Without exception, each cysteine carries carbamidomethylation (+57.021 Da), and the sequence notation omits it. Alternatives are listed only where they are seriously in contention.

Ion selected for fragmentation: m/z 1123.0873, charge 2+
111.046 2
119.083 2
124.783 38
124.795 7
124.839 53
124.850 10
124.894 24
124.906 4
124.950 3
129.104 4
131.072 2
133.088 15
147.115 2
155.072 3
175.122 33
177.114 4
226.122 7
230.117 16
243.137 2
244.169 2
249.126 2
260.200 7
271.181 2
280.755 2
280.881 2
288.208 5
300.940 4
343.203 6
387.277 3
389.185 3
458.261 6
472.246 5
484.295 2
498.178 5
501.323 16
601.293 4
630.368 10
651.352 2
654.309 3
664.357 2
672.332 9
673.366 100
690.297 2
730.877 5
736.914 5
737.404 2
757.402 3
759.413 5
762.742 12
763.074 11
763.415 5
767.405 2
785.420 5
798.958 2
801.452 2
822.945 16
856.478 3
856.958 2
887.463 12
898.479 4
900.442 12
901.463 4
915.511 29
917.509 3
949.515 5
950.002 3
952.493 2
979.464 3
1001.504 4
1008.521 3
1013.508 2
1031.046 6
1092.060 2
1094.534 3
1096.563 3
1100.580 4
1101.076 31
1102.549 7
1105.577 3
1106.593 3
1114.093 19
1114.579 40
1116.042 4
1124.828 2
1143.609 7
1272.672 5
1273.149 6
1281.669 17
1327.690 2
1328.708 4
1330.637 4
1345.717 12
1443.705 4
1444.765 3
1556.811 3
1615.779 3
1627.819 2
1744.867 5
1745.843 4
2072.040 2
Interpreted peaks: 175.12 [y1 +R], 288.21 [y2 +L], 387.28 [y3 +V], 501.32 [y4 +N], 630.37 [y5 +E], 759.41 [y6 +E], 915.51 [y7 +R], 1345.72 [y11], 673.37 [y11++], 730.88 [y12++ +D], 822.95 [y14++ +AL], 887.46 [y15++ +E], 1008.52 [y17++ +IE], 230.12 [b2 +TQ], 343.20 [b3 +I], 472.25 [b4 +E], 601.29 [b5 +E], 672.33 [b6 +A], 785.42 [b7 +L], 900.44 [b8 +D], 1001.50 [b9 +T], 1114.58 [b10 +L], 1330.64 [b12 +TD], 1615.78 [b14 +RE], 1744.87 [b15 +E], 271.18 [y2-NH3], 484.30 [y4-NH3], 898.48 [y7-NH3], 1013.51 [y8-NH3], 1328.71 [y11-NH3], 664.36 [y11-H2O++], 1443.71 [y12-NH3], 1556.81 [y13-NH3], 654.31 [b6-H2O], 767.41 [b7-H2O], 1096.56 [b10-H2O], 1114.09 [prec-H2O++], 243.14 [internal-IE]
Sequence: TQIEEALDTLTDREENVLR (almost certain)
Molecular formula: C93H157N27O37 | Theoretical neutral mass: 2244.1234 Da | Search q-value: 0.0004 | Measured neutral mass: 2244.160 Da

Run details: Experimental condition: material: bacterial cells; medium: meat simulation medium; time: exponential growth phase. Proteins were subjected to digestion with trypsin. MS/MS on Q Exactive HF-X, fragmentation by HCD.